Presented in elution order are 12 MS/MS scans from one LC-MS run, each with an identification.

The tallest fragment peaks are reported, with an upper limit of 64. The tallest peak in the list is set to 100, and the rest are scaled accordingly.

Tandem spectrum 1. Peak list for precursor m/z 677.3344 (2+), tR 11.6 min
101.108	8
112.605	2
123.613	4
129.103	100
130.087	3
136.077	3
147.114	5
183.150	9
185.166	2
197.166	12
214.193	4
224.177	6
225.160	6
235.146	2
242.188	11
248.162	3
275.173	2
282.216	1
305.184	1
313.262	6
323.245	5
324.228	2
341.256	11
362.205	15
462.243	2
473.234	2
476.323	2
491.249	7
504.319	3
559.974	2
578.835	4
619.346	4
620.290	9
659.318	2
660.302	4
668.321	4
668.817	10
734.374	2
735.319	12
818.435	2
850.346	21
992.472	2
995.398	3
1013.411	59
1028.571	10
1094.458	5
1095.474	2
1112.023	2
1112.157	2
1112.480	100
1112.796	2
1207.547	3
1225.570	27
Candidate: KIVYDDEEGGTK
Chance of being right: 0.99
Other candidates: none
Mods: none
Monoisotopic mass: 1352.6460 Da
Explained intensity: 87%
Protein: Phosphoenolpyruvate synthase (C3Y92_12885, A0A4P6HLI7)
Order taken from the database: none
Marked peaks: y1-18 at 129.103, y10 at 1112.480, y9 at 1013.411, y11 at 1225.570, y8 at 850.346, y4 at 362.205, y7 at 735.319, b2 at 242.188, b3 at 341.256, precursor-17^2 at 668.817, y6 at 620.290, a1 at 101.108, y5 at 491.249, a3 at 313.262, b2-18 at 224.177, b2-17 at 225.160, y1 at 147.114, y10-18 at 1094.458, b3-18 at 323.245, a2 at 214.193, precursor-18^2 at 668.321, b5 at 619.346, b4 at 504.319, y9-18 at 995.398, y1-17 at 130.087, b11 at 1207.547, y2 at 248.162, imm Y at 136.077, b3-17 at 324.228, b6 at 734.374, a4 at 476.323, b8 at 992.472, y5-18 at 473.234, y3 at 305.184

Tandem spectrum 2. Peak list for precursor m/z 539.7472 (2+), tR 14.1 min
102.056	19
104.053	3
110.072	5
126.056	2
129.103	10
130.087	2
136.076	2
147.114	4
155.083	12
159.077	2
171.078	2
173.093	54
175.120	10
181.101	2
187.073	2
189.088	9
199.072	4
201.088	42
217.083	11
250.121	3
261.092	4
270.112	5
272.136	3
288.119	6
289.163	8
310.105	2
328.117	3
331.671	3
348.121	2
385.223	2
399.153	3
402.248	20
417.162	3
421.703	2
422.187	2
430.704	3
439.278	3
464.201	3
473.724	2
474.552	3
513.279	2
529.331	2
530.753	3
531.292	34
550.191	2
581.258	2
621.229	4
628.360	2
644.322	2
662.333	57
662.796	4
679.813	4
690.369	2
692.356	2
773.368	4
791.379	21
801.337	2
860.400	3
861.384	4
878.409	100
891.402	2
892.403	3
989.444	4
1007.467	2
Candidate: AESEMEINR
Chance of being right: 0.99
Other candidates: none
Mods: none
Monoisotopic mass: 1077.4761 Da
Explained intensity: 80%
Protein: DNA-binding protein (C3Y92_09045, A0A4P6HJH8)
Order taken from the database: A1-E2
Marked peaks: y7 at 878.409, y5 at 662.333, a2 at 173.093, b2 at 201.088, y4 at 531.292, y6 at 791.379, y3 at 402.248, imm E at 102.056, internal-ES at 217.083, y1 at 175.120, internal-ES-28 at 189.088, y2 at 289.163, b3 at 288.119, b3-18 at 270.112, y7-17 at 861.384, y6-18 at 773.368, y8-18 at 989.444, internal-ES-18 at 199.072, internal-EM at 261.092, y7-18^2 at 430.704, y7-18 at 860.400, y2-17 at 272.136, y5^2 at 331.671, b4-18 at 399.153, imm M at 104.053, b4 at 417.162, y3-17 at 385.223, y5-18 at 644.322, y4-18 at 513.279

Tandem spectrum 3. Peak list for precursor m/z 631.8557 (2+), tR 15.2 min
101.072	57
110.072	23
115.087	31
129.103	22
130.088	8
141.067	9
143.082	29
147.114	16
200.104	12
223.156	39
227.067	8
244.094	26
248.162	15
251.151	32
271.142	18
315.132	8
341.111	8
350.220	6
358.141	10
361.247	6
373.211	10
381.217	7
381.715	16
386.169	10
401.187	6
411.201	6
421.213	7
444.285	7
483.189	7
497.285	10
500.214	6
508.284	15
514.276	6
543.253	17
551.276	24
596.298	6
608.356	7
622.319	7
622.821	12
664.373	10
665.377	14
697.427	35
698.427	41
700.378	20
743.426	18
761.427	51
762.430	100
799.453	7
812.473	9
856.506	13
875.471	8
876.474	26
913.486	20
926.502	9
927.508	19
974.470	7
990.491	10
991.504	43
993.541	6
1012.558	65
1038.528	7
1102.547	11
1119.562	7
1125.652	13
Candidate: HIVNVGSVGQPR
Chance of being right: 0.90
Other candidates: none
Mods: none
Monoisotopic mass: 1261.6891 Da
Explained intensity: 25%
Protein: Metallophosphoesterase (C3Y92_02855, A0A4P6HIL5)
Order taken from the database: G6-R12
Marked peaks: y10 at 1012.558, imm Q at 101.072, a2 at 223.156, b2 at 251.151, imm H at 110.072, y9 at 913.486, y7 at 700.378, y11 at 1125.652, y8 at 799.453, b3 at 350.220
Probable co-eluting peptide: AAQDNPGVM[+15.9949]LTK (2+, m/z 630.82): b2 at 143.082, y1 at 147.114, y2 at 248.162, b3 at 271.142, y3 at 361.247, b4 at 386.169, b5 at 500.214, y4 at 508.284, y6 at 664.373, y7 at 761.427, y8 at 875.471, y9 at 990.491

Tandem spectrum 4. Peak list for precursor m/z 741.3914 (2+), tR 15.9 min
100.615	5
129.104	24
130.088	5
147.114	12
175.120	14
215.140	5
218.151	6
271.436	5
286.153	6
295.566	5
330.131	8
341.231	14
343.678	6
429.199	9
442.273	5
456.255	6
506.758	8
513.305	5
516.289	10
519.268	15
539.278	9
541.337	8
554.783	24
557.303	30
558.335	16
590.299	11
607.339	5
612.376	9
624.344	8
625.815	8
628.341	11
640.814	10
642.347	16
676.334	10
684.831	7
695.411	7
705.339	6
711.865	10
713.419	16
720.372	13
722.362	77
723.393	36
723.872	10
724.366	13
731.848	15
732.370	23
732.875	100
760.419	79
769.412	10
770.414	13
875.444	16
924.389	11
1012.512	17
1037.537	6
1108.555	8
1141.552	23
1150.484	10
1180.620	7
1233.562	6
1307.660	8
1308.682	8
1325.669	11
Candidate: IAREHDMLAAAAGR
Chance of being right: 0.99
Other candidates: none
Mods: none
Monoisotopic mass: 1480.7569 Da
Explained intensity: 55%
Protein: Phage shock protein A (C3Y92_03495, A0A4P6HHU5)
Order taken from the database: A2-R3, M7-L8
Marked peaks: precursor-17^2 at 732.875, y8 at 760.419, b6 at 722.362, b10^2 at 554.783, precursor-18^2 at 732.370, y11 at 1141.552, y10 at 1012.512, y9 at 875.444, b9^2 at 519.268, b3 at 341.231, y1 at 175.120, b11^2 at 590.299, y12-17^2 at 640.814, y13-17^2 at 676.334, y6 at 516.289, b10 at 1108.555, b13 at 1307.660, b12^2 at 625.815, y10^2 at 506.758, y13^2 at 684.831, b9 at 1037.537, y3-17 at 286.153, b6-17 at 705.339, b5 at 607.339

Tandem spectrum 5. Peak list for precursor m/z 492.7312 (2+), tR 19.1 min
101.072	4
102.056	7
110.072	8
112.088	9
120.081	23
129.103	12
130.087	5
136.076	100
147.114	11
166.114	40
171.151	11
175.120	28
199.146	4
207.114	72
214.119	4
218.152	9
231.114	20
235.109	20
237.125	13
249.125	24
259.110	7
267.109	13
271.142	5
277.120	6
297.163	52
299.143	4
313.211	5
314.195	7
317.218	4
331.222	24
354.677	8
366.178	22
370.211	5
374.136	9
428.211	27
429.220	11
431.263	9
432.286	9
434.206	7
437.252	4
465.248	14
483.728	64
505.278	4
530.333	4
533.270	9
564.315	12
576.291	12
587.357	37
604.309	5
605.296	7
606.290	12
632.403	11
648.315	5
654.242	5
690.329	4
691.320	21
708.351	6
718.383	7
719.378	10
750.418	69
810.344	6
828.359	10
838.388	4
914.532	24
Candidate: EFDFDRR
Chance of being right: 0.99
Other candidates: none
Mods: none
Monoisotopic mass: 983.4461 Da
Explained intensity: 36%
Protein: Envelope stress response membrane protein PspC (C3Y92_03515, A0A4P6HYF3)
Order taken from the database: F4-D5
Marked peaks: precursor-18^2 at 483.728, y4^2 at 297.163, y1 at 175.120, y6^2 at 428.211, y2 at 331.222, a2 at 249.125, imm F at 120.081, y5-17 at 691.320, y4-17 at 576.291, y3-17 at 429.220, imm R-17 at 112.088, b3-18 at 374.136, y5^2 at 354.677, y2-17 at 314.195, b2-18 at 259.110, a1 at 102.056, b6 at 810.344, y5 at 708.351, b2 at 277.120, b5 at 654.242, y2-18 at 313.211, y5-18 at 690.329, y6-17 at 838.388
Probable co-eluting peptide: AYYGVNVAK (2+, m/z 492.76): y1 at 147.114, y2 at 218.152, b2 at 235.109, y3 at 317.218, y4 at 431.263, y5 at 530.333, y6 at 587.357, y7 at 750.418

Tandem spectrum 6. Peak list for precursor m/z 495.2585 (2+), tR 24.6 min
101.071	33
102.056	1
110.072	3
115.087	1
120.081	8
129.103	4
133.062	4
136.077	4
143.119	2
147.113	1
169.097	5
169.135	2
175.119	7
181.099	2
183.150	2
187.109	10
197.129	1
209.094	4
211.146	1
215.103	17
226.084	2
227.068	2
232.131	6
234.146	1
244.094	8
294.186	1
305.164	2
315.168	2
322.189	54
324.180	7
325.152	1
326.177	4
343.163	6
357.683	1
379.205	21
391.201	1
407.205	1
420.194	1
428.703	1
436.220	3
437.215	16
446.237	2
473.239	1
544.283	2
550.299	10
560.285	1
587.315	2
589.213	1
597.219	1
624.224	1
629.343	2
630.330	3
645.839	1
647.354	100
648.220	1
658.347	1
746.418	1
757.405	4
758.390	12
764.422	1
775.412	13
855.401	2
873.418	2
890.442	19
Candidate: VDQPLDFR
Chance of being right: 0.99
Other candidates: none
Mods: none
Monoisotopic mass: 988.4978 Da
Explained intensity: 82%
Protein: DNA-directed RNA polymerase subunit beta (rpoB, A0A4P6HLU9)
Order taken from the database: none
Marked peaks: y5 at 647.354, y2 at 322.189, imm Q at 101.071, y6-18^2 at 379.205, y7 at 890.442, b2 at 215.103, y3 at 437.215, y6 at 775.412, y6-17 at 758.390, a2 at 187.109, y4 at 550.299, internal-DQ at 244.094, imm F at 120.081, y1 at 175.119, y5^2 at 324.180, b3 at 343.163, y6-18 at 757.405, y5-17 at 630.330, a3 at 315.168, y7-17 at 873.418, y5-18 at 629.343, y2-17 at 305.164, internal-PL-28 at 183.150, b3-18 at 325.152, internal-PLDF at 473.239, internal-PL at 211.146

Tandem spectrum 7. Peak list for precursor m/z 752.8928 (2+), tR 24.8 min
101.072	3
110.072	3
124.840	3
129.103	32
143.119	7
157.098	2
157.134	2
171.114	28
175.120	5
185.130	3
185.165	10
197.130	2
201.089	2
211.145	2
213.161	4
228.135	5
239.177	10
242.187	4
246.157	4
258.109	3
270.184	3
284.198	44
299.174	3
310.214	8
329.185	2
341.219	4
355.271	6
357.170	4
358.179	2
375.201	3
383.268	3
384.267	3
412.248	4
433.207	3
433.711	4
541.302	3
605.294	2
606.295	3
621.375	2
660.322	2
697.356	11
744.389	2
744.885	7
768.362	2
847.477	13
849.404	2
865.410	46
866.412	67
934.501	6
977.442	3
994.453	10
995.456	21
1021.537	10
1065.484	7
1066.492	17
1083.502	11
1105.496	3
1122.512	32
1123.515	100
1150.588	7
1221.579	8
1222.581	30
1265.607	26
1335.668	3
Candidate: VALVGAEPYTEEAR
Chance of being right: 0.99
Other candidates: none
Mods: none
Monoisotopic mass: 1503.7569 Da
Explained intensity: 33%
Protein: Phenylacetate-coenzyme A ligase (C3Y92_12505, A0A4P6HLI3)
Order taken from the database: V1-A2, T10-E11
Marked peaks: y7 at 865.410, b3 at 284.198, y10 at 1122.512, b2 at 171.114, y8 at 994.453, y11 at 1221.579, y9 at 1065.484, a2 at 143.119, a4 at 355.271, y1 at 175.120, internal-VGA at 228.135, y2 at 246.157, internal-ALVG at 341.219, internal-LVG at 270.184, b4 at 383.268, y3 at 375.201, y10-17 at 1105.496, internal-GAE at 258.109, y7^2 at 433.207, y5 at 605.294, y6 at 768.362

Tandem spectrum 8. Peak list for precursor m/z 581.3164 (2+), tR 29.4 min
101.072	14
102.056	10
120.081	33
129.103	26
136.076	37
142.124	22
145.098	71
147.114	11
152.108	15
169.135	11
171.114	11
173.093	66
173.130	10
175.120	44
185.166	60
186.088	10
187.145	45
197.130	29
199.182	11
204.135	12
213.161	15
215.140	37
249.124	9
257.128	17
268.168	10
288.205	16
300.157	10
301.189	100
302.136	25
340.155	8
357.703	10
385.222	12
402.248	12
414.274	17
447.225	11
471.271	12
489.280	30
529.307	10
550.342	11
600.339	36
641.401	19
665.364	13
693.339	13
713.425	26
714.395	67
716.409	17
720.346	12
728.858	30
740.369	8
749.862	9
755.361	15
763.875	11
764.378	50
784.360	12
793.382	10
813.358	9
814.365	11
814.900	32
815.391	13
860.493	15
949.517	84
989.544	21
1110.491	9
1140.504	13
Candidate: TAEFLADIPGK
Chance of being right: 0.99
Other candidates: none
Mods: none
Monoisotopic mass: 1160.6077 Da
Explained intensity: 35%
Protein: Asparaginase (C3Y92_17475, A0A4P6HQ78)
Order taken from the database: T1-A2
Marked peaks: y3 at 301.189, a2 at 145.098, b2 at 173.093, y6 at 600.339, imm F at 120.081, y7 at 713.425, y1-18 at 129.103, b3 at 302.136, y9 at 989.544, y4 at 414.274, y8 at 860.493, y2 at 204.135, y1 at 147.114, internal-FLAD at 447.225, internal-LAD at 300.157, internal-IPG at 268.168, y5 at 529.307, imm E at 102.056

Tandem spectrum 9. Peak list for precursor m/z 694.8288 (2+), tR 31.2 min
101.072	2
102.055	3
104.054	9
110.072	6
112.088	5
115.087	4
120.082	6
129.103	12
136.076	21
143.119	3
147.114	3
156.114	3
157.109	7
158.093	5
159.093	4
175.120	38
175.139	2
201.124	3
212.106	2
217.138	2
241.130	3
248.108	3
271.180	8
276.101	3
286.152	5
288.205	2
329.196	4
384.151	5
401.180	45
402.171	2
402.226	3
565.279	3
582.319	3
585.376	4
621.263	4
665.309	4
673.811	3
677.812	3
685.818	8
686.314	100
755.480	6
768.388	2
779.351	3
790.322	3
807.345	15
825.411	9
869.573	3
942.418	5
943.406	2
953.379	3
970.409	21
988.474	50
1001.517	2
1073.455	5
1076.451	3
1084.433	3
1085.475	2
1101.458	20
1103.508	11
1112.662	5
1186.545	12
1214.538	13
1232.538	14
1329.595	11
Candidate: REDYGWYMLR
Chance of being right: 0.99
Other candidates: none
Mods: none
Monoisotopic mass: 1387.6343 Da
Explained intensity: 80%
Protein: ParA family protein (C3Y92_19945, A0A4P6HVL2)
Order taken from the database: none
Marked peaks: precursor-17^2 at 686.314, y7 at 988.474, b3 at 401.180, y1 at 175.120, b7 at 970.409, imm Y at 136.076, b8 at 1101.458, b6 at 807.345, y9 at 1232.538, b9 at 1214.538, a9 at 1186.545, y8 at 1103.508, imm M at 104.054, y6 at 825.411, precursor-18^2 at 685.818, y2-17 at 271.180, y1-18 at 157.109, a8 at 1073.455, a7 at 942.418, y1-17 at 158.093, imm R-17 at 112.088, b2 at 286.152, b3-17 at 384.151, imm W at 159.093, b5 at 621.263, b8-17 at 1084.433, b6-17 at 790.322, imm E at 102.055, y4-17 at 565.279, a6 at 779.351, b7-17 at 953.379, y5 at 768.388, y2 at 288.205

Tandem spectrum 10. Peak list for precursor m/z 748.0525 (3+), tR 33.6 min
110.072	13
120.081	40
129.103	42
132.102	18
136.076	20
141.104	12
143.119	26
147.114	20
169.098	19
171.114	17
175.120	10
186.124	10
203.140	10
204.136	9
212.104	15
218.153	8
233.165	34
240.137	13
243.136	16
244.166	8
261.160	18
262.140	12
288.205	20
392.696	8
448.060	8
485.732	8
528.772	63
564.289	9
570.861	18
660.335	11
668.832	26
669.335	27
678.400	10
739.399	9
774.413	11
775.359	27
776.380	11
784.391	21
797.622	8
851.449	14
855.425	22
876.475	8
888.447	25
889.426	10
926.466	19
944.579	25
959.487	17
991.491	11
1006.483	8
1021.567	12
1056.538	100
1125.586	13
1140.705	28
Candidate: FLPAASLASGEAAPALDQEDIR
Chance of being right: 0.90
Other candidates: none
Mods: none
Monoisotopic mass: 2241.1277 Da
Explained intensity: 40%
Protein: adenylyl-sulfate kinase (cysC, A0A4P6HPI3)
Order taken from the database: F1-L2, P3-A12, Q18-D20
Marked peaks: y9 at 1056.538, y9^2 at 528.772, imm F at 120.081, a2 at 233.165, y6 at 775.359, y7 at 888.447, y2 at 288.205, b2 at 261.160, y8 at 959.487, internal-PAA at 240.137, y5 at 660.335, y20^2 at 991.491, y1 at 175.120, y10^2 at 564.289

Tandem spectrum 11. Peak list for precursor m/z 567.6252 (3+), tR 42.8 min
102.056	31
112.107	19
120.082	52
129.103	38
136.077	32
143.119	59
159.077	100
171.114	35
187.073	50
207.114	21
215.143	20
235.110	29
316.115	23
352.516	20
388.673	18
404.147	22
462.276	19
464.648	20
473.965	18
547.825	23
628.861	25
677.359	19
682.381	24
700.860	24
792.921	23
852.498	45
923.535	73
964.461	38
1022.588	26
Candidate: DAEEYAVAGLLHDLGK
Chance of being right: 0.90
Other candidates: none
Mods: none
Monoisotopic mass: 1699.8417 Da
Explained intensity: 67%
Protein: HD family phosphohydrolase (C3Y92_04885, A0A4V0YQK4)
Order taken from the database: D1-A2, Y5-A6, G9-L10, L11-K16
Marked peaks: a2 at 159.077, y9 at 923.535, internal-AV-28 at 143.119, b2 at 187.073, y8 at 852.498, y1-18 at 129.103, internal-AV at 171.114, imm Y at 136.077, imm E at 102.056, internal-YA at 235.110, y10 at 1022.588, y12^2 at 628.861, y6 at 682.381, b3 at 316.115, internal-YA-28 at 207.114, y9^2 at 462.276

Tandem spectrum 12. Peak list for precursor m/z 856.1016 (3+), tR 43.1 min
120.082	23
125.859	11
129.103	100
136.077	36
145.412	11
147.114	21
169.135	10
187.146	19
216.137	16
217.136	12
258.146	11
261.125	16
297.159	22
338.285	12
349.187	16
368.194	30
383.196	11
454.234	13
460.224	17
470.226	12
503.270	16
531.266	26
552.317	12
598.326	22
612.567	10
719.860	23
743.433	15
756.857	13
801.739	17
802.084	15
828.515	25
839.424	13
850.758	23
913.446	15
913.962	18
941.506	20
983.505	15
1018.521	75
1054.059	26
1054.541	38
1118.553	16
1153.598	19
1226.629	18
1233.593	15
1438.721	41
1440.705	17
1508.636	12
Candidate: YPAQAPLGDSKPDGDIIYELFEK
Chance of being right: 0.90
Other candidates: none
Mods: none
Monoisotopic mass: 2565.2639 Da
Explained intensity: 60%
Protein: Formate dehydrogenase-N subunit alpha (fdnG, A0A4P6HN14)
Order taken from the database: Y1-P2, A3-Q4, P6-D9, S10-K11, P12-D13, G14-D15, I17-E22
Marked peaks: y1-18 at 129.103, y18^2 at 1018.521, y12 at 1438.721, imm Y at 136.077, internal-PAQA at 368.194, b5 at 531.266, y19^2 at 1054.059, imm F at 120.082, y12^2 at 719.860, internal-PLGDSK at 598.326, internal-PAQ at 297.159, y1 at 147.114, y7 at 941.506, y21^2 at 1153.598, y10 at 1226.629, b4 at 460.224, b2 at 261.125, b9 at 913.446, b15^2 at 756.857, internal-PLGDS at 470.226, internal-PLGD at 383.196, y2-18 at 258.146

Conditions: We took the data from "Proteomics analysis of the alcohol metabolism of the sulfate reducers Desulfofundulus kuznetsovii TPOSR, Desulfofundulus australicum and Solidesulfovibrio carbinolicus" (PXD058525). Sample conditions: material: cells; genotype: wild type; treatment: electron donor: methanol; dose: 20 mM; medium: sulfate basal medium with cobalt and vitamin B12; time: mid-exponential phase. The peptides come from proteins digested with trypsin. Acquisition details: instrument Orbitrap Exploris 480, fragmentation HCD.